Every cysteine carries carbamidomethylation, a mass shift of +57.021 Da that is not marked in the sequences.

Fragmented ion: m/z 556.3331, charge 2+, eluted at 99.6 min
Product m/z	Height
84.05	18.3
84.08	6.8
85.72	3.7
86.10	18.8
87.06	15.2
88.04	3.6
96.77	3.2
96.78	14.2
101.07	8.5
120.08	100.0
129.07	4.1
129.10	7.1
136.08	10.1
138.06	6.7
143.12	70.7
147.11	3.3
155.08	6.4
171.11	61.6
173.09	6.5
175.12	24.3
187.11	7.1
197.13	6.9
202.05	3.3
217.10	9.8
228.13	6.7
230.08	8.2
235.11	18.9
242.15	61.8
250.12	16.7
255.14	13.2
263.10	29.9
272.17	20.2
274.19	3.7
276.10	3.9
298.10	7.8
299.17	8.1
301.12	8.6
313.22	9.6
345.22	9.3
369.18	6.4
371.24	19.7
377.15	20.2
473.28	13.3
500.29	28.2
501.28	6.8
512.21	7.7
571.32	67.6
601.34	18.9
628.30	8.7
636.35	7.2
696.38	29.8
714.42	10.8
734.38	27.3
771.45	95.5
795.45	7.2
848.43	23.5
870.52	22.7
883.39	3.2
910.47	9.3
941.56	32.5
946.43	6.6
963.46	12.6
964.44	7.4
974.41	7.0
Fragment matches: y1 +R = 175.12 | y2 +V = 274.19 | y3 +A = 345.22 | y4 +Q = 473.28 | y5 +Q = 601.34 | y6 +L = 714.42 | y7 +G = 771.45 | y8 +V = 870.52 | y9 +A = 941.56 | b2 +AV = 171.11 | b3 +A = 242.15 | a2 = 143.12 | internal-AVG = 228.13 | internal-GLQ = 299.17 | Imm-Q-17 = 84.05 | Imm-L/I = 86.10 | Imm-Q = 101.07
Top hit: AVAVGLQQAVR 99%
Chemical formula: C48H86N16O14 | Error: +0.6 ppm | Bond coverage: 9 of 10 | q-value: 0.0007 | Measured neutral mass: 1110.652 Da | Order not shown by the fragments: A1-V2

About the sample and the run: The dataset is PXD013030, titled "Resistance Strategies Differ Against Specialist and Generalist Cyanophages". Sample details: organism: Synechococcus; treatment: cyanophage infection. enzyme=trypsin. Which instrument and fragmentation? Q Exactive and HCD.